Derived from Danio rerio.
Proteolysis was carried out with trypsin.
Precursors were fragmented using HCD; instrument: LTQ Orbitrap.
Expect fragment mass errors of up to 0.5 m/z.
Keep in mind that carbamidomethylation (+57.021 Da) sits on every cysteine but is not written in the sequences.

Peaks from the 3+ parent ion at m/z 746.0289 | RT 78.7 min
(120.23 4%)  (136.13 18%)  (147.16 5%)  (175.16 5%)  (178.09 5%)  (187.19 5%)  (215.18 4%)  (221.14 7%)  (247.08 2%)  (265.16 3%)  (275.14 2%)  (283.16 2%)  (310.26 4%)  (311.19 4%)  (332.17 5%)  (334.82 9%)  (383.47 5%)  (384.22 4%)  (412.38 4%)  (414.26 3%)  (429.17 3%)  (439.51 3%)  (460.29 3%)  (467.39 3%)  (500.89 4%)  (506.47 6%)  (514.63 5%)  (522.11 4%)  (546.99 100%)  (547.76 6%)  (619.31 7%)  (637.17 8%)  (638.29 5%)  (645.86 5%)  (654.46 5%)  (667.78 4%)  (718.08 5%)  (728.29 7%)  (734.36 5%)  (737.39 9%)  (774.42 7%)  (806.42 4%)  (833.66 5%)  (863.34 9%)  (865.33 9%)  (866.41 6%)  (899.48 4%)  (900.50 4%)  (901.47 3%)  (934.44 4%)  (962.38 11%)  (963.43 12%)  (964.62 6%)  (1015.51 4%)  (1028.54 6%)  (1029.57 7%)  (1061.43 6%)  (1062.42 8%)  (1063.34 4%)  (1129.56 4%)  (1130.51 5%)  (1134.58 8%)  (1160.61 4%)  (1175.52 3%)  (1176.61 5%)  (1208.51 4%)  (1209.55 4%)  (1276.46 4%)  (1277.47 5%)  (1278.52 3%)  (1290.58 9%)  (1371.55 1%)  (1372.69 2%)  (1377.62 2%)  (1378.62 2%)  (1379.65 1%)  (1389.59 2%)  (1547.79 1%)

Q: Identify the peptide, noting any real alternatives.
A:
* YLHTGPPVYFVVEDGHDYK: 99%

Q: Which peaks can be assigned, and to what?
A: immonium Y = 136.13, y1 = 147.16, b3 = 414.26, y5 = 619.31, y6 = 734.36, y7 = 863.34, b8 = 865.33, b8 isotope = 866.41, y8 = 962.38, b9 = 1028.54, y9 = 1061.43, b10 = 1175.52, y10 = 1208.51, y11 = 1371.55

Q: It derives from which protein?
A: NPC intracellular cholesterol transporter 1 isoform X1 (npc1, A0A2R8Q2J0), residues 882 to 900.

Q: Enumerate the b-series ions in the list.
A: b3, b8, b9 and b10.

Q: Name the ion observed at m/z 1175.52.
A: What appears at m/z 1175.52 is b10, namely the first 10 residues (YLHTGPPVYF), charge 1+.